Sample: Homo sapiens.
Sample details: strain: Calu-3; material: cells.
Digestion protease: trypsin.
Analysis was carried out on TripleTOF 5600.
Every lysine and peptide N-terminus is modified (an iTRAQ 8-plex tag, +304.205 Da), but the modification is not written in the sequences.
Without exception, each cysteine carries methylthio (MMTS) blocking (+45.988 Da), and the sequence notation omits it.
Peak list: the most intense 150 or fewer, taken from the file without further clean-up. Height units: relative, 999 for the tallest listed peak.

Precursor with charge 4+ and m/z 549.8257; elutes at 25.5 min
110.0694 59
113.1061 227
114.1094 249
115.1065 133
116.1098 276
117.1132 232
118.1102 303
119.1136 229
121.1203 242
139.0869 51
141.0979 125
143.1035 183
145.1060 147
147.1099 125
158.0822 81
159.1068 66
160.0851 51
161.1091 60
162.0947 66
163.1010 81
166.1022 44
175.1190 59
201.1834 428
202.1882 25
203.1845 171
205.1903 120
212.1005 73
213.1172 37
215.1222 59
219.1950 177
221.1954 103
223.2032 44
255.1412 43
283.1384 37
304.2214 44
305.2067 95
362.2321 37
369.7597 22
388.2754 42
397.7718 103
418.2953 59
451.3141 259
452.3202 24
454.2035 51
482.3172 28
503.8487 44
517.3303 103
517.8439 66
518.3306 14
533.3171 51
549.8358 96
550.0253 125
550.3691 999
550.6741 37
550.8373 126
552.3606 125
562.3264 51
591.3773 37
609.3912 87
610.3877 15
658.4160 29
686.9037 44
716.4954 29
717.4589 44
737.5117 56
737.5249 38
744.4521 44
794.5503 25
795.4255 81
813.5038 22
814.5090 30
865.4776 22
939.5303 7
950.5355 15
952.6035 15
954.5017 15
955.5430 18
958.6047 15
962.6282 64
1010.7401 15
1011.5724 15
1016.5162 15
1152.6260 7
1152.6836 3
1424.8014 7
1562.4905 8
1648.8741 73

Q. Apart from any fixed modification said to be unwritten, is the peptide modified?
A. No modification to report.

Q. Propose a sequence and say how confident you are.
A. GKPAAPGGAGNTGTK, very strong

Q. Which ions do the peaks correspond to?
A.
ion	m/z
tag reporter	113.1061
tag reporter	114.1094
tag reporter	115.1065
tag reporter	116.1098
tag reporter	117.1132
tag reporter	118.1102
tag reporter	119.1136
tag reporter	121.1203
b1	362.2321
b2++	397.7718
y1	451.3141
y1 13C	452.3202
b5++	517.3303
y2	552.3606
y3-H2O	591.3773
y3	609.3912
b10++	686.9037
b2	794.5503
b4	962.6282

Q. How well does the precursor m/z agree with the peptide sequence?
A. The error is -2.4 ppm, given a calculated m/z of 549.8270.